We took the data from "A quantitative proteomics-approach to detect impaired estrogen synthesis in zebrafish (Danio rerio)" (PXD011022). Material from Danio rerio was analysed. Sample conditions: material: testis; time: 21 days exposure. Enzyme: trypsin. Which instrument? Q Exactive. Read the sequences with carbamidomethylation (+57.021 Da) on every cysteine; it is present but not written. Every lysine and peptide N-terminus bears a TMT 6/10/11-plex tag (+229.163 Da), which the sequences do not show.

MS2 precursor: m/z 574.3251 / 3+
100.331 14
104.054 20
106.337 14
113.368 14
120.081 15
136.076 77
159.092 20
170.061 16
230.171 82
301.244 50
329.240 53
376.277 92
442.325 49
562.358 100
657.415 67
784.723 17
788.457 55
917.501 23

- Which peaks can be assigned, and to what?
  376.277 -> y1; 562.358 -> y2; 329.240 -> b1; 442.325 -> b2; 657.415 -> b4; 788.457 -> b5; 917.501 -> b6; 301.244 -> a1; 104.054 -> imm(M); 159.092 -> imm(W); 230.171 -> whole tag

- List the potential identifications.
  VISQMEEIWK [0.99]